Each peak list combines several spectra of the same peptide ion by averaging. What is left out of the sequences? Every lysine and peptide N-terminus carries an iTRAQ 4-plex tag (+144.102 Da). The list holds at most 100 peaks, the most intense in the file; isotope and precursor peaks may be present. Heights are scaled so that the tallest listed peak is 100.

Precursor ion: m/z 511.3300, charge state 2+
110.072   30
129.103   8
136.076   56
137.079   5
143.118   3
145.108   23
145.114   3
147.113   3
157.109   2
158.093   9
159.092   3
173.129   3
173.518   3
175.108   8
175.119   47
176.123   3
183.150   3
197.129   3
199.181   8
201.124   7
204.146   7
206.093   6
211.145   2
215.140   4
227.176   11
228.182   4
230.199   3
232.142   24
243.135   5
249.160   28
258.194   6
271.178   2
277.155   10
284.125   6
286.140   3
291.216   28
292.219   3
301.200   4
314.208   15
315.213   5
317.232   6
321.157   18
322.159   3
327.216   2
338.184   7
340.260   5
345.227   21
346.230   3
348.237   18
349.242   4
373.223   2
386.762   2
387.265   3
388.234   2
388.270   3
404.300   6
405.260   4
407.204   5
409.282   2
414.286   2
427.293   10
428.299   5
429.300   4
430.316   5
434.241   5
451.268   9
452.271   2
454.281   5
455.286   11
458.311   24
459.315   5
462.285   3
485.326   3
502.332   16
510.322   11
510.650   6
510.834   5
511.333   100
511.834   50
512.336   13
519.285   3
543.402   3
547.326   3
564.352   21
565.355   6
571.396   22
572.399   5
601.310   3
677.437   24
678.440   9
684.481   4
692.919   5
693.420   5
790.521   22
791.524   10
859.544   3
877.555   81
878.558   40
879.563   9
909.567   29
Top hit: SIILIYR
Match probability: 0.99
Formula: C46[13C]3H84N11[15N]O11
Bonds covered: 6 of 6
Residues whose order the peaks leave open: none
Assigned peaks: 175.12: y1 | 338.18: y2 | 451.27: y3 | 564.35: y4 | 677.44: y5 | 790.52: y6 | 232.14: b1 | 345.23: b2 | 458.31: b3 | 571.40: b4 | 684.48: b5 | 157.11: y1-18 | 158.09: y1-17 | 321.16: y2-17 | 434.24: y3-17 | 547.33: y4-17 | 327.22: b2-18 | 204.15: a1 | 317.23: a2 | 430.32: a3 | 543.40: a4 | 502.33: precursor-18(2+) | 511.33: precursor(2+) | 199.18: int(II-28) | 227.18: int(II) | 249.16: int(IY-28) | 277.16: int(IY) | 340.26: int(IIL) | 136.08: imm Y | 145.11: intact tag | 137.08: imm Y isotope | 176.12: y1 isotope | 228.18: int(II) isotope | 322.16: y2-17 isotope | 346.23: b2 isotope | 452.27: y3 isotope | 459.32: b3 isotope | 511.83: precursor(2+) isotope | 512.34: precursor(2+) 2nd isotope | 565.36: y4 isotope | 572.40: b4 isotope | 678.44: y5 isotope | 791.52: y6 isotope

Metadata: Species: Plasmodium falciparum. Fragmented by HCD.